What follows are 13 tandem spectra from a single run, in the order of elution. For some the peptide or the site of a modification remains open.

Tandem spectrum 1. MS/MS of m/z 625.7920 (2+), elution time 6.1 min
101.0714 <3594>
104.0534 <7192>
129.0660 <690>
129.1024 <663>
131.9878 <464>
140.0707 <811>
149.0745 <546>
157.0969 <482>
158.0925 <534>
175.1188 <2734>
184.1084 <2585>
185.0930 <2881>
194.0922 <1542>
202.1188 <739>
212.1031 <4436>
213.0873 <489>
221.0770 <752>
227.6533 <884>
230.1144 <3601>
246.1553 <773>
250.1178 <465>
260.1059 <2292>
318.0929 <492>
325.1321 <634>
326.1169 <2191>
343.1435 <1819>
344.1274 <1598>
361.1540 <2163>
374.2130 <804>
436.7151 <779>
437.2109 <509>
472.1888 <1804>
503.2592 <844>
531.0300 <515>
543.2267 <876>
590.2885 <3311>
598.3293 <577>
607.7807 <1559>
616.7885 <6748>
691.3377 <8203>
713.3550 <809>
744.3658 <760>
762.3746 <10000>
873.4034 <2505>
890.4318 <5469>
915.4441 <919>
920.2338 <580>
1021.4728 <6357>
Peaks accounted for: 175.1188 -> y1 +R, 246.1553 -> y2 +A, 374.2130 -> y3 +Q, 503.2592 -> y4 +E, 590.2885 -> y5 +S, 691.3377 -> y6 +T, 762.3746 -> y7 +A, 890.4318 -> y8 +Q, 1021.4728 -> y9 +M, 230.1144 -> b2 +QT, 361.1540 -> b3 +M, 158.0925 -> y1-NH3, 744.3658 -> y7-H2O, 873.4034 -> y8-NH3, 436.7151 -> y8-H2O²⁺, 437.2109 -> y8-NH3²⁺, 212.1031 -> b2-H2O, 213.0873 -> b2-NH3, 343.1435 -> b3-H2O, 344.1274 -> b3-NH3, 472.1888 -> b4-NH3, 543.2267 -> b5-NH3, 101.0714 -> a1, 202.1188 -> a2, 616.7885 -> prec-H2O²⁺, 260.1059 -> internal MQ, 104.0534 -> immonium M
Likeliest peptide: QTMQATSEQAR
Est. probability: 0.99
Mods: none
Chemical formula: C48H83N17O20S
Precursor mass error: -2.1 ppm
Bonds covered: 9 of 10
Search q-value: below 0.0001

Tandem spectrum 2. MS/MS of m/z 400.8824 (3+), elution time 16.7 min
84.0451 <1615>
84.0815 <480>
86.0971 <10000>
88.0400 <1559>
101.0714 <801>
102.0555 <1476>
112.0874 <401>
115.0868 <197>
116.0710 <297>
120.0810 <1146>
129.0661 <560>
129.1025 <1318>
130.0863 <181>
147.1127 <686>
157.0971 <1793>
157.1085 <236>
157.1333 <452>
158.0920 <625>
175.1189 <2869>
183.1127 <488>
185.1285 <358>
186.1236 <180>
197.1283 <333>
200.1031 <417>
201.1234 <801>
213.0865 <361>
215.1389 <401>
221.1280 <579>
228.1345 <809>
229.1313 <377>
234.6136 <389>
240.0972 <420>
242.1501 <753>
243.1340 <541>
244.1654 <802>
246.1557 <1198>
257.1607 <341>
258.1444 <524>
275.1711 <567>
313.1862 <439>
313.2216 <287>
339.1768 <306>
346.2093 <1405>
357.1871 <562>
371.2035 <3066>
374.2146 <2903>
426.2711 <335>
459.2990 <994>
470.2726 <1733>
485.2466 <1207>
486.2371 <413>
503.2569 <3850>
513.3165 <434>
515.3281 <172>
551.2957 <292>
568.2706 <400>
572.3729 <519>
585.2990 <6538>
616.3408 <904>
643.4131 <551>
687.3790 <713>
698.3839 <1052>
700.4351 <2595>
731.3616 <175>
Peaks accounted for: 175.1189 -> y1 +R, 246.1557 -> y2 +A, 374.2146 -> y3 +Q, 503.2569 -> y4 +E, 616.3408 -> y5 +I, 731.3616 -> y6 +D, 371.2035 -> b3 +RVD, 470.2726 -> b4 +V, 585.2990 -> b5 +D, 698.3839 -> b6 +I, 157.1085 -> y1-H2O, 158.0920 -> y1-NH3, 229.1313 -> y2-NH3, 357.1871 -> y3-NH3, 485.2466 -> y4-H2O, 120.0810 -> b2-NH3²⁺, 568.2706 -> b5-NH3, 200.1031 -> internal QA, 215.1389 -> internal IE-CO, 243.1340 -> internal IE, 84.0451 -> immonium E-H2O, 86.0971 -> immonium L/I, 88.0400 -> immonium D, 101.0714 -> immonium Q, 102.0555 -> immonium E, 112.0874 -> immonium R-NH3
Likeliest peptide: RVDVDIEQAR
Est. probability: 0.99
Mods: none
Chemical formula: C49H85N17O18
Precursor mass error: -0.4 ppm
Bonds covered: 7 of 9
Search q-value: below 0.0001
Likely interfering peptide: VGALIAQK (2+), giving 147.1127 -> y1, 157.0971 -> b2, 228.1345 -> b3, 275.1711 -> y2, 346.2093 -> y3, 572.3729 -> y5, 643.4131 -> y6, 700.4351 -> y7

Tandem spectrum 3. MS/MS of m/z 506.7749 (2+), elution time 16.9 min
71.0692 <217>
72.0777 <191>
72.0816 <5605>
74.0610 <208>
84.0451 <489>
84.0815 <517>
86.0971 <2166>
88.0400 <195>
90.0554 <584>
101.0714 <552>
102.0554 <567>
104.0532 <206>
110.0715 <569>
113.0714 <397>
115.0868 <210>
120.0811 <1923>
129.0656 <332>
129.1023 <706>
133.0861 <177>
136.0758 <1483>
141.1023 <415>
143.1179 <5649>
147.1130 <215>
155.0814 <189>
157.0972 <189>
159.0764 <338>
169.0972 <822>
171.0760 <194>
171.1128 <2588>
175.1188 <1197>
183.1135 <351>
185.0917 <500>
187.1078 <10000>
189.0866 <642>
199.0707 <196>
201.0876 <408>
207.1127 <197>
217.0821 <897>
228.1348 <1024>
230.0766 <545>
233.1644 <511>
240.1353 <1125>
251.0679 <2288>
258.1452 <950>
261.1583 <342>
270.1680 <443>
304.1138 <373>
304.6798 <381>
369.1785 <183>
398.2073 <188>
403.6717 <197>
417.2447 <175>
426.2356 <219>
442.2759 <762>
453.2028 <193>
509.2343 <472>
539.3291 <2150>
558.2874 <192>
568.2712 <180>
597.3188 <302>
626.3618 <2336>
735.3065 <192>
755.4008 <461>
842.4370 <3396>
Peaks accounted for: 175.1188 -> y1 +R, 442.2759 -> y4 +PGL, 539.3291 -> y5 +P, 270.1680 -> y5²⁺, 626.3618 -> y6 +S, 755.4008 -> y7 +E, 842.4370 -> y8 +S, 171.1128 -> b2 +AV, 258.1452 -> b3 +S, 304.6798 -> y6-H2O²⁺, 240.1353 -> b3-H2O, 369.1785 -> b4-H2O, 143.1179 -> a2, 155.0814 -> internal PG, 157.0972 -> internal SP-CO, 169.0972 -> internal VS-H2O, 185.0917 -> internal SP, 187.1078 -> internal VS, 189.0866 -> internal SE-CO, 199.0707 -> internal SE-H2O, 217.0821 -> internal SE, 304.1138 -> internal SES, 72.0816 -> immonium V, 84.0451 -> immonium E-H2O, 86.0971 -> immonium L/I, 102.0554 -> immonium E
Likeliest peptide: AVSESPPGLR
Est. probability: 0.99
Mods: none
Chemical formula: C43H73N13O15
Precursor mass error: +0.3 ppm
Bonds covered: 6 of 9
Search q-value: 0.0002

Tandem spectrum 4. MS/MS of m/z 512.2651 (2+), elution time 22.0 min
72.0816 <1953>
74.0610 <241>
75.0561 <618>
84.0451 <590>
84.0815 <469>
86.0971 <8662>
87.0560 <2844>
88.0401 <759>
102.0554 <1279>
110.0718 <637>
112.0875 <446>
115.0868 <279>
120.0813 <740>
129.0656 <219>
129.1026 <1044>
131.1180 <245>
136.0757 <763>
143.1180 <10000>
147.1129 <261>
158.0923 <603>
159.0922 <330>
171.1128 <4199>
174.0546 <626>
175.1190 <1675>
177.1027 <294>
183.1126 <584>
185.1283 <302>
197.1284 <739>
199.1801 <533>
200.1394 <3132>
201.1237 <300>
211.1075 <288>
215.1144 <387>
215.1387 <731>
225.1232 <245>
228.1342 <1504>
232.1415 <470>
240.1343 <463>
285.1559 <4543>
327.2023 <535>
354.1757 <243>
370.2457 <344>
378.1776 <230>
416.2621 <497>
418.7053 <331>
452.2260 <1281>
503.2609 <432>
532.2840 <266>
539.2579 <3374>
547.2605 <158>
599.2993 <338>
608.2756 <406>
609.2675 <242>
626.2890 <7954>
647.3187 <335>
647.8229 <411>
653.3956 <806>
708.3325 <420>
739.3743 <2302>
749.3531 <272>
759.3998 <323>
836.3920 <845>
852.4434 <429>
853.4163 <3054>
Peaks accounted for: 175.1190 -> y1 +R, 232.1415 -> y2 +G, 452.2260 -> y4 +GY, 539.2579 -> y5 +S, 626.2890 -> y6 +S, 739.3743 -> y7 +L, 853.4163 -> y8 +N, 171.1128 -> b2 +GI, 285.1559 -> b3 +N, 158.0923 -> y1-NH3, 215.1144 -> y2-NH3, 378.1776 -> y3-NH3, 608.2756 -> y6-H2O, 609.2675 -> y6-NH3, 836.3920 -> y8-NH3, 143.1180 -> a2, 503.2609 -> prec-H2O²⁺, 183.1126 -> internal LS-H2O, 200.1394 -> internal IN-CO, 201.1237 -> internal LS, 228.1342 -> internal IN, 86.0971 -> immonium L/I, 87.0560 -> immonium N, 112.0875 -> immonium R-NH3, 136.0757 -> immonium Y
Likeliest peptide: GINLSSGYGR
Est. probability: 0.99
Mods: none
Chemical formula: C43H70N14O15
Precursor mass error: +1.1 ppm
Bonds covered: 7 of 9
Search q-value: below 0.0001

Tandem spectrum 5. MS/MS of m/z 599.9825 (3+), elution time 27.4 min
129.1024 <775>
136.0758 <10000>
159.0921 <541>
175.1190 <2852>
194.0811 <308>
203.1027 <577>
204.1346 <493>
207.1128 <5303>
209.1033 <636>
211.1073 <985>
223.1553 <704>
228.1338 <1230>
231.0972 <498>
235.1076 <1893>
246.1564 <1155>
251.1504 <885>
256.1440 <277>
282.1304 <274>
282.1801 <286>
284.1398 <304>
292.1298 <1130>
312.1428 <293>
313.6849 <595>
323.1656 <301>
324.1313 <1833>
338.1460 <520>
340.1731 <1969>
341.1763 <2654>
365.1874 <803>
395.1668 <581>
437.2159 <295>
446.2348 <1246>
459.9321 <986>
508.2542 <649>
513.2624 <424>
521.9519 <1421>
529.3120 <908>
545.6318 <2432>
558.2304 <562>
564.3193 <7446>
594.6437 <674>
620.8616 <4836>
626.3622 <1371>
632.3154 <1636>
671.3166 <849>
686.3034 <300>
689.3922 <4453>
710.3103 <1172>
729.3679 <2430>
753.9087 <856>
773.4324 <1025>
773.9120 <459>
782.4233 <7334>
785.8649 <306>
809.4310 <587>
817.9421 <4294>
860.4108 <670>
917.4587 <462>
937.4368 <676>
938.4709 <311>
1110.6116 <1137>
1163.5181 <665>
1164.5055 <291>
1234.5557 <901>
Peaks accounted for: 175.1190 -> y1 +R, 529.3120 -> y5, 626.3622 -> y6 +P, 313.6849 -> y6²⁺, 773.4324 -> y7 +F, 564.3193 -> y10²⁺ +PTR, 620.8616 -> y11²⁺ +L, 689.3922 -> y12²⁺ +H, 753.9087 -> y13²⁺ +E, 782.4233 -> y14²⁺ +G, 521.9519 -> y14³⁺, 817.9421 -> y15²⁺ +A, 545.6318 -> y15³⁺, 235.1076 -> b2 +YA, 292.1298 -> b3 +G, 558.2304 -> b5 +EH, 671.3166 -> b6 +L, 513.2624 -> b9²⁺ +PTR, 1110.6116 -> y10-NH3, 773.9120 -> y14-NH3²⁺, 809.4310 -> y15-NH3²⁺, 207.1128 -> a2, 223.1553 -> internal HL-CO, 251.1504 -> internal HL, 324.1313 -> internal GEH, 395.1668 -> internal AGEH, 437.2159 -> internal GEHL, 136.0758 -> immonium Y
Likeliest peptide: YAGEHLPTRFPPTGVR
Est. probability: 0.50
Runners-up: YAGEHIPTRFPPTGVR 0.50

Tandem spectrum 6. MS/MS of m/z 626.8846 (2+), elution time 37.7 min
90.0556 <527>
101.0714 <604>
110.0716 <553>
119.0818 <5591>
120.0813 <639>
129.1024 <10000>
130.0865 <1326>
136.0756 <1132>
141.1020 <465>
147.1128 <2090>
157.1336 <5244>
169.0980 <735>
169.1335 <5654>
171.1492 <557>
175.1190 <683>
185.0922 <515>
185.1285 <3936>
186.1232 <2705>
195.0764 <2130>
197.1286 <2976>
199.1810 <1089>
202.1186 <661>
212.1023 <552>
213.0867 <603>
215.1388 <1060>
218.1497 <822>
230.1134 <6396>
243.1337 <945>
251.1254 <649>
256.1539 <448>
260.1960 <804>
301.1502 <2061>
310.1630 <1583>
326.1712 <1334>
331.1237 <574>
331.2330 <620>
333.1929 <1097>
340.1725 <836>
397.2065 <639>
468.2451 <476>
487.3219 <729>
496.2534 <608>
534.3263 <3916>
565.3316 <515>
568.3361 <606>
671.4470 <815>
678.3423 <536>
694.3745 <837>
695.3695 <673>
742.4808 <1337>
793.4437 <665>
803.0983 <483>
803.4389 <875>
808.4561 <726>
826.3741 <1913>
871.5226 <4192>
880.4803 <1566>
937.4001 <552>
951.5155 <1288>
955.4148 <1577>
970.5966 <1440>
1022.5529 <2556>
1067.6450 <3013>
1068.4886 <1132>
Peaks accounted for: 147.1128 -> y1 +K, 260.1960 -> y2 +L, 487.3219 -> y4 +NI, 671.4470 -> y6 +AL, 742.4808 -> y7 +A, 871.5226 -> y8 +E, 970.5966 -> y9 +V, 1067.6450 -> y10 +P, 534.3263 -> y10²⁺, 186.1232 -> b2 +GK, 880.4803 -> b9, 129.1024 -> y1-H2O, 130.0865 -> y1-NH3, 169.0980 -> b2-NH3, 326.1712 -> internal PVE, 397.2065 -> internal PVEA, 468.2451 -> internal PVEAA
Likeliest peptide: GKPVEAALNILK
Est. probability: 0.99
Mods: none
Chemical formula: C57H101N15O16
Precursor mass error: -0.3 ppm
Bonds covered: 9 of 11
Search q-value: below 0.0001

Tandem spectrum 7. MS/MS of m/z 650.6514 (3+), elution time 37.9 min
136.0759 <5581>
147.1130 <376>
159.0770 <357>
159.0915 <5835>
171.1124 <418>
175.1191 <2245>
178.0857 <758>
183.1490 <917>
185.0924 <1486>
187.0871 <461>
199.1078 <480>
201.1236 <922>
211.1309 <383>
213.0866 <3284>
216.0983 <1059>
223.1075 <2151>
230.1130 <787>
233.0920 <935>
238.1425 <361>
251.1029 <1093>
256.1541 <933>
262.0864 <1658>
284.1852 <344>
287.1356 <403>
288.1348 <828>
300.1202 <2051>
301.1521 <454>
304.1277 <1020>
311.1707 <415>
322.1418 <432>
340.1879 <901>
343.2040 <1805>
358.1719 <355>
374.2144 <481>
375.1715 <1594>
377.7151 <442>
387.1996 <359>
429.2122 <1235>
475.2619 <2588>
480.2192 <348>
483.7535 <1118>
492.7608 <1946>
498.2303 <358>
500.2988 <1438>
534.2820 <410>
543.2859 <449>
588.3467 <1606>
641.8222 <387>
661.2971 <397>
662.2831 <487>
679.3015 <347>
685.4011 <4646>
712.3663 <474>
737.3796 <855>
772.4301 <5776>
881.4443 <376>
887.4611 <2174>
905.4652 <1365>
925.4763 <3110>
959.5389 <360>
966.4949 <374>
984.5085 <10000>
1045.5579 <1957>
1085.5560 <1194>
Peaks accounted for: 175.1191 -> y1 +R, 374.2144 -> y3 +QA, 475.2619 -> y4 +T, 588.3467 -> y5 +L, 685.4011 -> y6 +P, 343.2040 -> y6²⁺, 772.4301 -> y7 +S, 887.4611 -> y8 +D, 984.5085 -> y9 +P, 492.7608 -> y9²⁺, 1085.5560 -> y10 +T, 543.2859 -> y10²⁺, 251.1029 -> b2 +YS, 322.1418 -> b3 +A, 679.3015 -> b7, 377.7151 -> y7-H2O²⁺, 966.4949 -> y9-H2O, 483.7535 -> y9-H2O²⁺, 534.2820 -> y10-H2O²⁺, 233.0920 -> b2-H2O, 304.1277 -> b3-H2O, 375.1715 -> b4-H2O, 661.2971 -> b7-H2O, 662.2831 -> b7-NH3, 223.1075 -> a2, 159.0770 -> internal SA, 171.1124 -> internal TP-CO, 185.0924 -> internal SP, 199.1078 -> internal TP, 213.0866 -> internal PD, 216.0983 -> internal NT, 230.1130 -> internal TQ, 287.1356 -> internal ANT, 288.1348 -> internal TW, 300.1202 -> internal PDS, 301.1521 -> internal TQA, 358.1719 -> internal AANT, 136.0759 -> immonium Y, 159.0915 -> immonium W
Likeliest peptide: YSAAANTWTPDSPLTQAR
Est. probability: 0.99
Mods: none
Chemical formula: C85H128N24O29
Precursor mass error: +2.3 ppm
Bonds covered: 12 of 17
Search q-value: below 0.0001

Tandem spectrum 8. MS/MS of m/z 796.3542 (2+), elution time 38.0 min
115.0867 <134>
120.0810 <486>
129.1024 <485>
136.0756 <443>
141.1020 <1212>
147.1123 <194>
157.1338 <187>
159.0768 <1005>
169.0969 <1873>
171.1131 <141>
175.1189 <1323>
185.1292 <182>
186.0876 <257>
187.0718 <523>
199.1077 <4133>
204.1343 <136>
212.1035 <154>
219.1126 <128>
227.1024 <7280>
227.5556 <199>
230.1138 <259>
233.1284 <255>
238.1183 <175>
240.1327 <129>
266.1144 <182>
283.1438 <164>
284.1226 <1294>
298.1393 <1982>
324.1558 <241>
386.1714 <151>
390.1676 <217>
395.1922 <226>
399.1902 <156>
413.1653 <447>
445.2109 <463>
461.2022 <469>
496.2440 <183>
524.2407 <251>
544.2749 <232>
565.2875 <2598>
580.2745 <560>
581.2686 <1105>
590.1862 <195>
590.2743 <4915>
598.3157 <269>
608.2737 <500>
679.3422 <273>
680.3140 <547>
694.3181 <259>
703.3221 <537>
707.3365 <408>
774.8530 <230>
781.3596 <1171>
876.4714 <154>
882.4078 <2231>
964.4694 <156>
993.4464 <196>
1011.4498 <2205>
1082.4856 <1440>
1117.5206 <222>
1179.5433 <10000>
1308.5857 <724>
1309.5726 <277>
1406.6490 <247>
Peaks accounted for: 175.1189 -> y1 +R, 565.2875 -> y4 +GFW, 680.3140 -> y5 +D, 781.3596 -> y6 +T, 882.4078 -> y7 +T, 1011.4498 -> y8 +E, 1082.4856 -> y9 +A, 1179.5433 -> y10 +P, 590.2743 -> y10²⁺, 1308.5857 -> y11 +E, 703.3221 -> y12²⁺ +P, 187.0718 -> b2 +DA, 284.1226 -> b3 +P, 413.1653 -> b4 +E, 993.4464 -> y8-H2O, 581.2686 -> y10-H2O²⁺, 694.3181 -> y12-H2O²⁺, 266.1144 -> b3-H2O, 159.0768 -> a2, 141.1020 -> internal AP-CO, 169.0969 -> internal AP, 199.1077 -> internal PE-CO, 227.1024 -> internal PE, 298.1393 -> internal APE, 324.1558 -> internal PEP, 395.1922 -> internal APEP, 120.0810 -> immonium F
Likeliest peptide: DAPEPAETTDGFWR
Est. probability: 0.99
Mods: none
Chemical formula: C70H98N18O25
Precursor mass error: -0.8 ppm
Bonds covered: 10 of 13
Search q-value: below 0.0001

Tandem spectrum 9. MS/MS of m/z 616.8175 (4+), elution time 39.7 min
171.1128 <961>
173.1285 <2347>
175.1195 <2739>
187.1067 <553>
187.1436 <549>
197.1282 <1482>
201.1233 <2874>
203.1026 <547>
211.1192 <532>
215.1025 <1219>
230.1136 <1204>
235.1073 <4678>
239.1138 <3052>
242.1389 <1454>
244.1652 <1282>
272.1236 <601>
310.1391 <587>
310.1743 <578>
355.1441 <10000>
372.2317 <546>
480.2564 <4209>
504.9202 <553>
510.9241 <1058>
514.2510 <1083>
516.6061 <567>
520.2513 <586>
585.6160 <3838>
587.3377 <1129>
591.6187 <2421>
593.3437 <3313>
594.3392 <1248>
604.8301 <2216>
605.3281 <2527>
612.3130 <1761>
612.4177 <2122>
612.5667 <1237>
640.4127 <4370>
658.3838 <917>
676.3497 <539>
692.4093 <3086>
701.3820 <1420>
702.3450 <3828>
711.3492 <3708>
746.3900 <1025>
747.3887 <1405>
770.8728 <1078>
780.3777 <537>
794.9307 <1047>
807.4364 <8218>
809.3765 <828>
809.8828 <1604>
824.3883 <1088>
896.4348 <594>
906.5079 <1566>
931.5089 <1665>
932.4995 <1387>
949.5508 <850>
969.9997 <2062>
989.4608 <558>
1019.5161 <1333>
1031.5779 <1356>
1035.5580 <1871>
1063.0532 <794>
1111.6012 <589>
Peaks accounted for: 175.1195 -> y1 +R, 480.2564 -> y4 +GTF, 593.3437 -> y5 +I, 692.4093 -> y6 +V, 807.4364 -> y7 +D, 906.5079 -> y8 +V, 969.9997 -> y17²⁺, 1063.0532 -> y19²⁺ +SV, 239.1138 -> b2 +HT, 711.3492 -> b13²⁺, 520.2513 -> b14³⁺ +H, 591.6187 -> b16³⁺ +VD, 676.3497 -> y12-H2O²⁺, 932.4995 -> y16-H2O²⁺, 702.3450 -> b13-H2O²⁺, 770.8728 -> b14-H2O²⁺, 211.1192 -> a2, 612.3130 -> prec-H2O⁴⁺, 612.5667 -> prec-NH3⁴⁺, 171.1128 -> internal IG, 187.1067 -> internal SV, 203.1026 -> internal TT, 215.1025 -> internal VD
Likeliest peptide: HTTSVGGWIRPNDHVDVIGTFR
Est. probability: 0.99
Mods: none
Chemical formula: C109H166N34O32
Precursor mass error: +0.1 ppm
Bonds covered: 10 of 21
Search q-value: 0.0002

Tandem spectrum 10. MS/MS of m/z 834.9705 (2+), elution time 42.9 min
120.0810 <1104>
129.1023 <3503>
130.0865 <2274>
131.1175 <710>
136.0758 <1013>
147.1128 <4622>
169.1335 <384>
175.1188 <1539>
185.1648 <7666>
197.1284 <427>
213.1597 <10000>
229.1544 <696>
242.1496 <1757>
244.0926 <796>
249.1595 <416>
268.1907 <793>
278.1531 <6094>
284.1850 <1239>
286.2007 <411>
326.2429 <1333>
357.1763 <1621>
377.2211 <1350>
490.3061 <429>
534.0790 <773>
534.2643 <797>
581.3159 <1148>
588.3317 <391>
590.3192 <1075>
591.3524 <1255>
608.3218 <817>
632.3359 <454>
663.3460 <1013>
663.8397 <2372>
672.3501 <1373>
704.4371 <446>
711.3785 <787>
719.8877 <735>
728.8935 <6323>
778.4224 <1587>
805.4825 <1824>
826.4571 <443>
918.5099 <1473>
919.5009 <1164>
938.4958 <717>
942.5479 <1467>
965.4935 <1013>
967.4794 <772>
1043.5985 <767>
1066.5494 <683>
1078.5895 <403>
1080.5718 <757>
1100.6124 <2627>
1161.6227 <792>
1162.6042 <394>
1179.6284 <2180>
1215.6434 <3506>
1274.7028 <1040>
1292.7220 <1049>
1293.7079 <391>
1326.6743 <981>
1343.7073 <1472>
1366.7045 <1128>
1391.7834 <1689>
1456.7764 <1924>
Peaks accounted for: 147.1128 -> y1 +K, 278.1531 -> y2 +M, 377.2211 -> y3 +V, 490.3061 -> y4 +L, 591.3524 -> y5 +T, 704.4371 -> y6 +I, 805.4825 -> y7 +T, 942.5479 -> y8 +H, 1043.5985 -> y9 +T, 1100.6124 -> y10 +G, 1215.6434 -> y11 +D, 608.3218 -> y11²⁺, 1343.7073 -> y12 +Q, 672.3501 -> y12²⁺, 1456.7764 -> y13 +L, 728.8935 -> y13²⁺, 778.4224 -> y14²⁺ +V, 213.1597 -> b2 +IV, 326.2429 -> b3 +L, 965.4935 -> b9, 1078.5895 -> b10 +I, 1179.6284 -> b11 +T, 590.3192 -> b11²⁺, 1292.7220 -> b12 +L, 1391.7834 -> b13 +V, 129.1023 -> y1-H2O, 130.0865 -> y1-NH3, 1326.6743 -> y12-NH3, 663.3460 -> y12-H2O²⁺, 663.8397 -> y12-NH3²⁺, 719.8877 -> y13-H2O²⁺, 1161.6227 -> b11-H2O, 1162.6042 -> b11-NH3, 581.3159 -> b11-H2O²⁺, 1274.7028 -> b12-H2O, 185.1648 -> a2, 826.4571 -> prec-NH3²⁺, 242.1496 -> internal LQ, 244.0926 -> internal QD, 357.1763 -> internal LQD
Likeliest peptide: IVLQDGTHTITLVMK
Est. probability: 0.99
Mods: none
Chemical formula: C74H129N19O22S
Precursor mass error: -0.9 ppm
Bonds covered: 14 of 14
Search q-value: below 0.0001

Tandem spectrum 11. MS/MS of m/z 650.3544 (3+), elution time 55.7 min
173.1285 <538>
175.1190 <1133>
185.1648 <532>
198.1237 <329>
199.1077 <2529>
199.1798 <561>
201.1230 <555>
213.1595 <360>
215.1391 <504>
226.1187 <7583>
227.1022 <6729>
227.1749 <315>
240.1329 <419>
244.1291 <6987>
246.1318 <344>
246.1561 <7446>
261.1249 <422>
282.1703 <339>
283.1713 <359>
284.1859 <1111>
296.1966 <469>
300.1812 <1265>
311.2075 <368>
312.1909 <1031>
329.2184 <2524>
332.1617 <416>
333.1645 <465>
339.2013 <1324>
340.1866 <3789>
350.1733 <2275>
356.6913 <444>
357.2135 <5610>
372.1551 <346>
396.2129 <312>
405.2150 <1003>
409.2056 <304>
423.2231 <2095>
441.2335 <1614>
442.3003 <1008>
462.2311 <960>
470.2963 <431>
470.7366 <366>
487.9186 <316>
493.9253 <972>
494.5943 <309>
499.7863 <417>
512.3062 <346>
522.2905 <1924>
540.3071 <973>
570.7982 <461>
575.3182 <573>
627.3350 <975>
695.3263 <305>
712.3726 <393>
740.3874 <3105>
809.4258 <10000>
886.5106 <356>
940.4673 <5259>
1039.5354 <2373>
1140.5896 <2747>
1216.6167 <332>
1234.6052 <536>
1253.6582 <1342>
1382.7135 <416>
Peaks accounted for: 175.1190 -> y1 +R, 246.1561 -> y2 +A, 462.2311 -> y4 +TD, 575.3182 -> y5 +I, 712.3726 -> y6 +H, 356.6913 -> y6²⁺, 809.4258 -> y7 +P, 405.2150 -> y7²⁺, 940.4673 -> y8 +M, 470.7366 -> y8²⁺, 1039.5354 -> y9 +V, 1140.5896 -> y10 +T, 570.7982 -> y10²⁺, 1253.6582 -> y11 +L, 627.3350 -> y11²⁺, 1382.7135 -> y12 +E, 740.3874 -> y13²⁺ +P, 244.1291 -> b3 +GSV, 357.2135 -> b4 +I, 470.2963 -> b5 +I, 396.2129 -> y7-H2O²⁺, 226.1187 -> b3-H2O, 339.2013 -> b4-H2O, 329.2184 -> a4, 442.3003 -> a5, 173.1285 -> internal TV-CO, 185.1648 -> internal VI-CO, 199.1077 -> internal PE-CO, 199.1798 -> internal II-CO, 201.1230 -> internal TV, 213.1595 -> internal VI, 215.1391 -> internal LT, 227.1022 -> internal PE, 227.1749 -> internal II, 332.1617 -> internal TVM, 340.1866 -> internal IPE, 441.2335 -> internal PELT, 540.3071 -> internal PELTV
Likeliest peptide: GSVIIPELTVMPHITDAR
Est. probability: 0.99
Mods: none
Chemical formula: C86H145N23O26S
Precursor mass error: -2.0 ppm
Bonds covered: 14 of 17
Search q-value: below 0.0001

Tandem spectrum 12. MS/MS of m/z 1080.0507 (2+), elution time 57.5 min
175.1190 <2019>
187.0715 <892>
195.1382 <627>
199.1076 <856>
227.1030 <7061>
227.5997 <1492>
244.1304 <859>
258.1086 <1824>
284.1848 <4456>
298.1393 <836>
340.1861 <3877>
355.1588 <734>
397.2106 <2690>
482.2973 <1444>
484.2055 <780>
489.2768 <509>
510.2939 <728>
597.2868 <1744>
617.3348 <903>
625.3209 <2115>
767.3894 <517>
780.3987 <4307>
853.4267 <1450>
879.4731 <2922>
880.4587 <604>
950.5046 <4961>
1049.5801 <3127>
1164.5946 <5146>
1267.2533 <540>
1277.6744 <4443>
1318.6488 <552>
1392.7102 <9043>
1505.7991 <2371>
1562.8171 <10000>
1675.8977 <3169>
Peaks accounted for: 175.1190 -> y1 +R, 489.2768 -> y4 +NTV, 617.3348 -> y5 +Q, 780.3987 -> y6 +Y, 879.4731 -> y7 +V, 950.5046 -> y8 +A, 1049.5801 -> y9 +V, 1164.5946 -> y10 +D, 1277.6744 -> y11 +L, 1392.7102 -> y12 +D, 1505.7991 -> y13 +I, 1562.8171 -> y14 +G, 1675.8977 -> y15 +L, 187.0715 -> b2 +GE, 258.1086 -> b3 +A, 355.1588 -> b4 +P, 484.2055 -> b5 +E, 597.2868 -> b6 +L, 767.3894 -> b8 +GI, 199.1076 -> internal PE-CO, 227.1030 -> internal PE, 298.1393 -> internal EAP, 340.1861 -> internal PEL, 397.2106 -> internal PELG, 510.2939 -> internal PELGI, 625.3209 -> internal PELGID
Likeliest peptide: GEAPELGIDLDVAVYQNTVR
Est. probability: 0.99
Mods: none
Chemical formula: C94H151N25O33
Precursor mass error: -1.7 ppm
Bonds covered: 16 of 19
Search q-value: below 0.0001

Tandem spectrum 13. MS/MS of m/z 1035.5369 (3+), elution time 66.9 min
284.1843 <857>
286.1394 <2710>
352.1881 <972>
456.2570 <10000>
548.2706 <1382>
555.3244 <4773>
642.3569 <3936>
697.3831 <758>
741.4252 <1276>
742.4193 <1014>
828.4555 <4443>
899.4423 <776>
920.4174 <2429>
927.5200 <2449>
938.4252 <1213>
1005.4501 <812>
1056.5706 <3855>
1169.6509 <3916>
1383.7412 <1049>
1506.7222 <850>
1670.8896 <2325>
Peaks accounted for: 456.2570 -> y4, 555.3244 -> y5 +V, 642.3569 -> y6 +S, 741.4252 -> y7 +V, 828.4555 -> y8 +S, 927.5200 -> y9 +V, 1056.5706 -> y10 +E, 1169.6509 -> y11 +L, 1383.7412 -> y13 +DV, 286.1394 -> b3 +LGD, 548.2706 -> b5 +YV, 938.4252 -> b9, 920.4174 -> b9-H2O
Likeliest peptide: LGDYVGMTTPLTSVAQSDVLEVSVSVPSPR
Est. probability: 0.90
Mods: none
Chemical formula: C135H222N34O47S
Precursor mass error: +4.6 ppm
Bonds covered: 12 of 29
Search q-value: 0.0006

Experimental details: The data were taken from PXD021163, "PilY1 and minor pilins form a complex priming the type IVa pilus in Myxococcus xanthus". Source species: Myxococcus xanthus DK 1622. Digestion was done with trypsin. MS/MS acquired on Q Exactive.